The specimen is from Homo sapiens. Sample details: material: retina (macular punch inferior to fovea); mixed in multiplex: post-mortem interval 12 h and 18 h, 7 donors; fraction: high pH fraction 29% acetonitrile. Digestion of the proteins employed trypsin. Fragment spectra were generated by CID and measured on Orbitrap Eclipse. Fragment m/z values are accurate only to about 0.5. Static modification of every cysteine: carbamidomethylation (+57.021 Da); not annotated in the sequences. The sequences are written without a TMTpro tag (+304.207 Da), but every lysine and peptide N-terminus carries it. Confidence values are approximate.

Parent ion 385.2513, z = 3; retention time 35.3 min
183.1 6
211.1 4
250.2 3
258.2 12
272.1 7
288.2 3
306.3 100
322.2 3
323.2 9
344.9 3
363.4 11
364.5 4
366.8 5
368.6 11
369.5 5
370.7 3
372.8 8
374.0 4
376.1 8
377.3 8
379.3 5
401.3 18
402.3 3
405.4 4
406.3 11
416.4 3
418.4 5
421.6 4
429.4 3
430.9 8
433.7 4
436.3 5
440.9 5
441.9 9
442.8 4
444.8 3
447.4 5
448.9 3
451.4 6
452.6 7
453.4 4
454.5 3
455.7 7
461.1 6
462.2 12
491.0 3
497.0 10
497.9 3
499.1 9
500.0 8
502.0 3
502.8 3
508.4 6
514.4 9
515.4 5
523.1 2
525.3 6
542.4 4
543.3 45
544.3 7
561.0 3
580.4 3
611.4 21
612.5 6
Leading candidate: THPLLIR, toss-up / THPLLLR, toss-up
Measured neutral mass: 1152.732 Da
Peaks accounted for (best match):
y2	288.2
y5^2+	306.3
b4^2+	377.3
y3	401.3
y3 13C	402.3
b1	406.3
y4	514.4
b2	543.3
b2 13C	544.3
y5	611.4